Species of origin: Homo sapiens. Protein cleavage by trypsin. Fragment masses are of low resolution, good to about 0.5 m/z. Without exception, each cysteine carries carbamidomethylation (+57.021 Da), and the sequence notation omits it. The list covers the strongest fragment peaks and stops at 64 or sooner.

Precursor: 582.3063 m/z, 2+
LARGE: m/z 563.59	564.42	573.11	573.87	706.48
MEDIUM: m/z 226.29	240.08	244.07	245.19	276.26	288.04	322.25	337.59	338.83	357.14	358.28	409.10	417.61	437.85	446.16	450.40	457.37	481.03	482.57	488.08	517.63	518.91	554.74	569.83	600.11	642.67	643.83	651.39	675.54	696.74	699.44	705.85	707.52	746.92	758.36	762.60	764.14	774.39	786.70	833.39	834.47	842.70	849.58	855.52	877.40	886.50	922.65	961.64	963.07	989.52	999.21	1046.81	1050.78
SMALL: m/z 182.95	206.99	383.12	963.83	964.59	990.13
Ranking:
1) LSEQE(me)LQFR (0.90)
Modified residues: methylation on E5
Monoisotopic mass: 1162.5982 Da
Mass error: -0.2 ppm
Bond coverage: 7 of 8
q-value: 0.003
From protein: MICOS complex subunit MIC60 (IMMT, Q16891)
Location: 517-525
Measured neutral mass: 1162.598 Da
Interpreted peaks: [(322.25, "y2"), (450.40, "y3"), (563.59, "y4"), (706.48, "y5"), (834.47, "y6"), (482.57, "y7(2+)"), (989.52, "b8"), (961.64, "a8"), (573.11, "precursor-18(2+)"), (707.52, "y5 isotope")]